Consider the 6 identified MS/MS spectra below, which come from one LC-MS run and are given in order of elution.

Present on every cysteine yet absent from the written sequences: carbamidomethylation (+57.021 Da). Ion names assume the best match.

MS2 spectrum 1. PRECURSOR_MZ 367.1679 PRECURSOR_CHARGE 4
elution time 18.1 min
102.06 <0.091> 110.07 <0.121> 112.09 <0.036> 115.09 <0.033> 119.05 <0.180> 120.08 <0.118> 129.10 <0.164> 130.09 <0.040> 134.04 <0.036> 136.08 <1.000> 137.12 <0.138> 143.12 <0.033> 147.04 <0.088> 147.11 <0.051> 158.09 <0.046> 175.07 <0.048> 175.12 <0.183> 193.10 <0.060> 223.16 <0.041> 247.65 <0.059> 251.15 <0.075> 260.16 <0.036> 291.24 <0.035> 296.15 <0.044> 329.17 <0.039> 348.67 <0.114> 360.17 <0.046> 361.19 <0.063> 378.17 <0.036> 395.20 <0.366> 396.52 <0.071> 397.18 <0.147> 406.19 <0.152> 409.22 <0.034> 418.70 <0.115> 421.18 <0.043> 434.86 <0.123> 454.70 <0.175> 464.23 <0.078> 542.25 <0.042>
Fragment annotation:
imm. Y	136.08
y3	395.20
y1	175.12
y10³⁺	434.86
y9³⁺	396.52
y1-NH3	158.09
y8-NH3²⁺	542.25
y7³⁺	329.17
y3-NH3	378.17
imm. R-NH3	112.09
Candidate sequences:
#1 YDSDRYRDGYR (0.98)
Molecular formula: C62H88N20O22; Precursor error: +2.9 ppm; Share of listed intensity explained: 44%; Protein: Eukaryotic translation initiation factor 4B (EIF4B, P23588)

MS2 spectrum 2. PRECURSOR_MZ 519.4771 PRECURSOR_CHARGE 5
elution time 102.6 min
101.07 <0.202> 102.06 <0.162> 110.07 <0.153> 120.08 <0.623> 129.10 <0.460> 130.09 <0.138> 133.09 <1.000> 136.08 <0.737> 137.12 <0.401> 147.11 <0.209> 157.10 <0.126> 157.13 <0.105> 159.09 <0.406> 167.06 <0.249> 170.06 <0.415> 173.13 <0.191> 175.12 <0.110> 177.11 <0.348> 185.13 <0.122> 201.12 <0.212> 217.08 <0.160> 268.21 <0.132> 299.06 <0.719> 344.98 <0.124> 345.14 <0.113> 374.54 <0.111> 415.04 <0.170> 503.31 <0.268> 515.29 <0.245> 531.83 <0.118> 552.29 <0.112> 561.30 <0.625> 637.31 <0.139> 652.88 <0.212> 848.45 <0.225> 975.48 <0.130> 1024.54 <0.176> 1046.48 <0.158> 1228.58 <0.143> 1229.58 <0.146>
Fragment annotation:
imm. Y	136.08
y9²⁺	561.30
y1-H2O	129.10
y1	147.11
imm. Q	101.07
y8	1024.54
imm. E	102.06
b2	217.08
b9	1046.48
b11-H2O+i	1229.58
b11-H2O	1228.58
y1-NH3	130.09
b3	345.14
y9-H2O²⁺	552.29
y9³⁺	374.54
Candidate sequences:
#1 SEQLTDRSEISLLPSDIDRYKK (0.90)
Molecular formula: C111H185N31O40; Precursor error: +3.7 ppm; Share of listed intensity explained: 34%; Protein: Glycerol-3-phosphate dehydrogenase, mitochondrial (GPD2, P43304)

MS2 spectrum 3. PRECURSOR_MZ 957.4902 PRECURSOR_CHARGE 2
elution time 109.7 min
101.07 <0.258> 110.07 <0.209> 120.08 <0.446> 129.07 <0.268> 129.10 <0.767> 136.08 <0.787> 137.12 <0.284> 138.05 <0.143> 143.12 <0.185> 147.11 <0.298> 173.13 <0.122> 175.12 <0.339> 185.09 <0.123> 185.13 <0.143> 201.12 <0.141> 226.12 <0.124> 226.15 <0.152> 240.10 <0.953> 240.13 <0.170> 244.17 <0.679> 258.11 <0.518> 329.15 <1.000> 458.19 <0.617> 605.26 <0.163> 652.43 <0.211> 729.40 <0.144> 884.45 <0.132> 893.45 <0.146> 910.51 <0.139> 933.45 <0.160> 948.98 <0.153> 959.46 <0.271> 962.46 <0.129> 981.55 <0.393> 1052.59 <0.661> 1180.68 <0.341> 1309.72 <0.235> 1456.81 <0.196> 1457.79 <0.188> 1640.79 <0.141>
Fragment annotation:
b3	329.15
b2-H2O	240.10
y1-H2O	129.10
y9	1052.59
b4	458.19
b2	258.11
imm. F	120.08
y8	981.55
y10	1180.68
y1	147.11
imm. Q	101.07
y11	1309.72
y5	652.43
imm. H	110.07
b5	605.26
prec-NH3²⁺	948.98
y7	910.51
Candidate sequences:
#1 (+42.01)-SQAEFEKAAEEVRHLK (0.99)
Molecular formula: C83H132N24O28; Precursor error: +0.8 ppm; Share of listed intensity explained: 59%; Protein: Acyl-CoA-binding protein (DBI, P07108)

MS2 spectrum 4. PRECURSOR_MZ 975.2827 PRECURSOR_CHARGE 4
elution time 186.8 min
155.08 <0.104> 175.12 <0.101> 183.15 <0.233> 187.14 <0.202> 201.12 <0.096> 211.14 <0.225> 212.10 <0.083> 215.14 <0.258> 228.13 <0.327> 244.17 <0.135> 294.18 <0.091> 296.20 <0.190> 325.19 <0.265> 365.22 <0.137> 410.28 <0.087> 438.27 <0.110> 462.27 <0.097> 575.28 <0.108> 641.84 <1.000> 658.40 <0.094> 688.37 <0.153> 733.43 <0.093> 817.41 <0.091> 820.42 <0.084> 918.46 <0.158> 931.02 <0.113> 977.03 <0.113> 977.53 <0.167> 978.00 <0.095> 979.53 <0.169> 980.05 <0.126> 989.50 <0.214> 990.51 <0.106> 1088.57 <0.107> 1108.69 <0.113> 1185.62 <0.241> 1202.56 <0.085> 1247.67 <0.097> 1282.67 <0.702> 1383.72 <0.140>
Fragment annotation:
y12²⁺	641.84
y12	1282.67
b2	228.13
b3	325.19
internal-LT	215.14
y11	1185.62
internal-PL-CO	183.15
internal-PL	211.14
y9	989.50
internal-LT-CO	187.14
y19²⁺	979.53
y8	918.46
y6	688.37
y13	1383.72
internal-PLPG	365.22
y18²⁺	931.02
b4	438.27
y10	1088.57
internal-PG	155.08
y1	175.12
internal-PPPGL	462.27
internal-SL	201.12
y7	817.41
internal-PPV	294.18
b17-H2O²⁺	820.42
internal-NP	212.10
Candidate sequences:
#1 INPLPGGRNFSGTASTSLLGPPPGLLTPPVATELSQNAR (0.90)
Molecular formula: C172H281N49O54; Precursor error: +6.9 ppm; Share of listed intensity explained: 77%; Protein: Cell cycle and apoptosis regulator protein 2 (CCAR2, Q8N163)

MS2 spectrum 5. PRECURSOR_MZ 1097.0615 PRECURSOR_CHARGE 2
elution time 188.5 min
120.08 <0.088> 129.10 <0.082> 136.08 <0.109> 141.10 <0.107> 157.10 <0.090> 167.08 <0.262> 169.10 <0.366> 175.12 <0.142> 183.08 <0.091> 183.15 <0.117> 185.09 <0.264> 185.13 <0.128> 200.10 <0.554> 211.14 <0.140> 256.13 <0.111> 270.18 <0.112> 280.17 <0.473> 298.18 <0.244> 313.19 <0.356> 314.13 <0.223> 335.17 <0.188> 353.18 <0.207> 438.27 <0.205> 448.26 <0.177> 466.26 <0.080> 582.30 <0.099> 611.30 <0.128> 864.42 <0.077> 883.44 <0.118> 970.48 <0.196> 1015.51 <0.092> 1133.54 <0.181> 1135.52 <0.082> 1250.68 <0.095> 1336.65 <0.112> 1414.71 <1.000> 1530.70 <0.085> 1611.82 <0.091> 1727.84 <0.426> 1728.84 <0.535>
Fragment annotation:
y12	1414.71
y15+i	1728.84
internal-PSL-H2O	280.17
y15	1727.84
b2	169.10
internal-PS	185.09
internal-PS-H2O	167.08
internal-PSL	298.18
internal-PTD	314.13
b4	353.18
a5	438.27
y8	970.48
b4-H2O	335.17
y9	1133.54
b5-H2O	448.26
y1	175.12
internal-LP	211.14
internal-PSLPTD	611.30
internal-AL	185.13
y7	883.44
internal-LP-CO	183.15
internal-APS	256.13
imm. Y	136.08
a2	141.10
y4	582.30
internal-PS-CO	157.10
imm. F	120.08
b5	466.26
y15²⁺	864.42
Candidate sequences:
#1 PAPSLPTDPALYSGPFPFYR (0.90)
Molecular formula: C106H149N23O28; Precursor error: +6.5 ppm; Share of listed intensity explained: 79%; Protein: Decapping and exoribonuclease protein (DXO, O77932)

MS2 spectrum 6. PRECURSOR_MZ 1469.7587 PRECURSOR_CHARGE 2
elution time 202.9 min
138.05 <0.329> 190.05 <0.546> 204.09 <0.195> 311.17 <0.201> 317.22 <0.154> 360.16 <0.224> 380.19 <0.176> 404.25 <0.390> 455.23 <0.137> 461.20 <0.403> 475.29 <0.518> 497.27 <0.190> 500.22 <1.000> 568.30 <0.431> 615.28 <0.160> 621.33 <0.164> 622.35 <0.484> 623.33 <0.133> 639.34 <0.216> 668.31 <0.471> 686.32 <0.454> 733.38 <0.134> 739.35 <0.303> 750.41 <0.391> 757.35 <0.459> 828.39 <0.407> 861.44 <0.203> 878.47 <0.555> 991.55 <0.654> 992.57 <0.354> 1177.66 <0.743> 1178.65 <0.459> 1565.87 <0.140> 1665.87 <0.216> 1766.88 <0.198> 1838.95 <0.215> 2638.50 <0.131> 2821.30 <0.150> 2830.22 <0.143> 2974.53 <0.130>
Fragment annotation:
b5-H2O	500.22
y11	1177.66
y9	991.55
y8	878.47
b1	190.05
y5	475.29
y6	622.35
b7-H2O	668.31
b8	757.35
b7	686.32
b9	828.39
b4	461.20
y7	750.41
y4	404.25
b8-H2O	739.35
b3	360.16
y16	1665.87
y8-NH3	861.44
internal-PAAA	311.17
b6	615.28
y3	317.22
y7-NH3	733.38
Candidate sequences:
#1 (+42.01)-M(+15.99)LGTGPAAATTAATTSSNVSVLQQFASGLK (0.99)
Molecular formula: C125H208N34O45S; Precursor error: +9.4 ppm; Share of listed intensity explained: 70%; Protein: Serine/threonine-protein kinase mTOR (MTOR, P42345)

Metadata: The sample is from Homo sapiens. Deep proteomic profiling of 40 formalin-fixed paraffin-embedded breast tumours of three subtypes (oestrogen/progesterone receptor positive, Her2 positive and triple negative) to find subtype-specific protein networks and a predictive protein signature. Each tumour was spiked with a heavy-labelled super-SILAC mix of breast cell lines and fractionated into about six peptide fractions. The super-SILAC mix was also run alone. Experimental condition: material: breast tumour tissue (FFPE) spiked with super-SILAC mix. Protease for the digest: trypsin. Fragmentation technique: HCD.